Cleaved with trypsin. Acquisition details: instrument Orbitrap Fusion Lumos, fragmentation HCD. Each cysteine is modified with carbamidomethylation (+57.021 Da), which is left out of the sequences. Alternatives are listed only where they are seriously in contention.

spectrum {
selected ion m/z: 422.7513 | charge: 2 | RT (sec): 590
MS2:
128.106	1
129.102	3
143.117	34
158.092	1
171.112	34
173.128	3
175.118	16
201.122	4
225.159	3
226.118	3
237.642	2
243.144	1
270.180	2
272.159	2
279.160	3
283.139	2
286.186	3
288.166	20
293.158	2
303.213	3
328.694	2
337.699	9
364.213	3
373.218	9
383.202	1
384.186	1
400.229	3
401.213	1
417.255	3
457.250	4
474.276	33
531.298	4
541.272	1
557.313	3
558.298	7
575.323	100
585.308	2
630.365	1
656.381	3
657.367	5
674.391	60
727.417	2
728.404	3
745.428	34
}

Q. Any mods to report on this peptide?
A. The answer is no.

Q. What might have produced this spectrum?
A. VAVTGNKR, 0.99

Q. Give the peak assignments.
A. y1+ at 175.118; y2+ at 303.213; y3+ at 417.255; y4+ at 474.276; y4++ at 237.642; y5+ at 575.323; y5++ at 288.166; y6+ at 674.391; y6++ at 337.699; y7+ at 745.428; y7++ at 373.218; b2+ at 171.112; b3+ at 270.180; y1-NH3+ at 158.092; y2-NH3+ at 286.186; y3-NH3+ at 400.229; y4-NH3+ at 457.250; y5-H2O+ at 557.313; y5-NH3+ at 558.298; y5-H2O++ at 279.160; y6-H2O+ at 656.381; y6-NH3+ at 657.367; y6-H2O++ at 328.694; y7-H2O+ at 727.417; y7-NH3+ at 728.404; y7-H2O++ at 364.213; a2+ at 143.117; int VT-CO at 173.128; int VT at 201.122; int NK at 243.144; int AVT at 272.159; int TGNK at 401.213

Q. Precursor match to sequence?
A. Expected m/z 422.7536; deviation -5.4 ppm.